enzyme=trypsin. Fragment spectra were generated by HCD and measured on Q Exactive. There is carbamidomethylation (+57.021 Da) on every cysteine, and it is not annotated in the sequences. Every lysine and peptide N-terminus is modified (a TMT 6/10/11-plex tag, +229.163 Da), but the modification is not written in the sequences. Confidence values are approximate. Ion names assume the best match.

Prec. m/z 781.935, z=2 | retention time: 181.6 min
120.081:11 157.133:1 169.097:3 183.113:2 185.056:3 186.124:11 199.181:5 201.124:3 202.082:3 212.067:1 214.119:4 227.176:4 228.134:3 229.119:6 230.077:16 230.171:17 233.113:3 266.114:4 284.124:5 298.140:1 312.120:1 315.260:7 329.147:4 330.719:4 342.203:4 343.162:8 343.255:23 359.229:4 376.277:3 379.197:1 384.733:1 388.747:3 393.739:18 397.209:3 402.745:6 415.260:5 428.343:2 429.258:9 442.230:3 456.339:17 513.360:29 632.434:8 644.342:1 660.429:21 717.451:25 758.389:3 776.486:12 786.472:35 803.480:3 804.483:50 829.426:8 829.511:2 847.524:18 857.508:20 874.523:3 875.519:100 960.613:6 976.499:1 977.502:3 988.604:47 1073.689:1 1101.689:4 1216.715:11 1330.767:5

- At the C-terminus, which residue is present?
  Residue: aspartate (D).

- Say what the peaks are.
  y2 +VD (233.113) | b1 +L (343.255) | b2 +L (456.339) | b3 +G (513.360) | b4 +F (660.429) | b5 +G (717.451) | b6 +S (804.483) | b7 +A (875.519) | b8 +L (988.604) | b9 +L (1101.689) | b10 +D (1216.715) | b11 +N (1330.767) | y3-H2O (329.147) | b6-H2O (786.472) | b7-H2O (857.508) | a1 (315.260) | a2 (428.343) | a4 (632.434) | a6 (776.486) | a7 (847.524) | a8 (960.613) | a9 (1073.689) | internal-NV-CO (186.124) | internal-LL-CO (199.181) | internal-LD-CO (201.124) | internal-DN-CO (202.082) | internal-NV (214.119) | internal-LL (227.176) | internal-LD (229.119) | internal-DN (230.077) | internal-LLD (342.203) | internal-LDN (343.162) | internal-LDNV (442.230) | imm(F) (120.081) | tag ion (230.171)

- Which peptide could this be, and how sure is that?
  LLGFGSALLDNVD [99%]